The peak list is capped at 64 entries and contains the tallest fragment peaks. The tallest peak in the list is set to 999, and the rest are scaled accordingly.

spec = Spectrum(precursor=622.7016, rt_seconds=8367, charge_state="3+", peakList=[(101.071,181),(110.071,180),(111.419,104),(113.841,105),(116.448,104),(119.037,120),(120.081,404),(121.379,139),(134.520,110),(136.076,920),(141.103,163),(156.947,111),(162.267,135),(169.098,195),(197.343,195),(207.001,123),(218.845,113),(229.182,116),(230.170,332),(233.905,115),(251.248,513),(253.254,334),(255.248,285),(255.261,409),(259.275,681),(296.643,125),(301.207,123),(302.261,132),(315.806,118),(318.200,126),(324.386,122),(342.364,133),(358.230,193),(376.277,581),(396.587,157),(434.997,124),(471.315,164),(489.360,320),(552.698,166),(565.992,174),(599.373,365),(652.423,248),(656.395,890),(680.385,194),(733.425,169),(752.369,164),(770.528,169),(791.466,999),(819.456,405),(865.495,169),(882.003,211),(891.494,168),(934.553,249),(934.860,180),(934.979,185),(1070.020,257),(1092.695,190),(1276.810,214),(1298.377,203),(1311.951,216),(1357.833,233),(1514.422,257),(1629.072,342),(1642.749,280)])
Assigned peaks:
376.277 → y1
489.360 → y2
652.423 → y3
934.553 → y6
301.207 → b1
358.230 → b2
471.315 → b3
599.373 → b4
656.395 → b5
819.456 → b6
318.200 → y3-NH3++
791.466 → a6
101.071 → Q immonium
136.076 → Y immonium
230.170 → intact tag
Candidate peptides:
* [TMT6plex]-AGLQGYIPANYIK[TMT6plex] | 99%
PTMs: a TMT 6/10/11-plex tag on the N-terminus and a TMT 6/10/11-plex tag on K13; Molecular formula: C82[13C]8H142N18[15N]2O22; Monoisotopic mass: 1865.0817 Da; Cleavages seen: 10 of 12; Source protein: Tyrosine-protein kinase (MGAL_10B061518, A0A8B6GTZ4); Location: 228-240; Neutral mass: 1865.083 Da; Stretches of unproven order: P8-N10

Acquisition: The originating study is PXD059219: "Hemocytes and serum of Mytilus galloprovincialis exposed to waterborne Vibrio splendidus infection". The sample under study is from Mytilus galloprovincialis. Conditions of this sample: run type: fraction series; material: hemocytes; tmt mix: 5 control and 5 Vibrio splendidus infected pools; fraction: high pH fraction 7. Protease for the digest: trypsin. Instrument of acquisition: LTQ Orbitrap Elite.